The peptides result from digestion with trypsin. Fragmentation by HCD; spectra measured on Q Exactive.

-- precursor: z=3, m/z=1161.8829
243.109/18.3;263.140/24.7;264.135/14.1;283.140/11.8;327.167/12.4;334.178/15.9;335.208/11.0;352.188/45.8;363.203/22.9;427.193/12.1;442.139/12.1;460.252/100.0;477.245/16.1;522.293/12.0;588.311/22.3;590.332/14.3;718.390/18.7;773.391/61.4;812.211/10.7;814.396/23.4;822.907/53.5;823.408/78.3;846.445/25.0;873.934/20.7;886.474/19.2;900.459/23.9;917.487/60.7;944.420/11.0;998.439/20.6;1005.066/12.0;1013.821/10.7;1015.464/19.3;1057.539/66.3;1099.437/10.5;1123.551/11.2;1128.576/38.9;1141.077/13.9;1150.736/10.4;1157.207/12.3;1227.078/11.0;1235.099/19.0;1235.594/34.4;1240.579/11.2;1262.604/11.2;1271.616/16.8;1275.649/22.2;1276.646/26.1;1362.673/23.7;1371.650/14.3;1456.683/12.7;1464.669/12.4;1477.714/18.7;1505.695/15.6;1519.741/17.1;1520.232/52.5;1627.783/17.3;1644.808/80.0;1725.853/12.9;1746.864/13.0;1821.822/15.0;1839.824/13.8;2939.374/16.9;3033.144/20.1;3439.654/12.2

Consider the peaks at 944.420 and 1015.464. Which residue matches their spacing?
The match is alanine (A): gap 71.044, residue mass 71.037.

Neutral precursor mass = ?
The calculation (m/z − 1.00728) × 3 returns 3482.627 Da.

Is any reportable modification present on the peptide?
Yes, namely phosphorylation on S1.

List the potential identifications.
1. S[+79.9663]PPVNLQQAPQTYSFTPANSFAGNLGQQPTSR - 99%

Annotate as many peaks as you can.
mz,ion
243.11,internal AGN
264.14,b3-H3PO4
283.14,internal PAN
327.17,internal PQT
363.20,y3
460.25,y4
477.25,b5-H3PO4
588.31,y5
590.33,b6-H3PO4
718.39,b7-H3PO4
773.39,y7
814.40,y16-NH3(2+)
822.91,y16(2+)
823.41,y16(2+) M+1
846.45,b8-H3PO4
886.47,y8
917.49,b9-H3PO4
944.42,b8
998.44,b9-NH3
1015.46,b9
1057.54,y10
1128.58,y11
1235.10,y23(2+)
1235.59,y23(2+) M+1
1240.58,b11
1275.65,y12
1276.65,y12 M+1
1362.67,y13
1627.78,y16-NH3
1644.81,y16
1821.82,b16-H2O
1839.82,b16

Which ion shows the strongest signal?
You are looking at y4 at m/z 460.252, which corresponds to the last 4 residues (PTSR), charge 1+.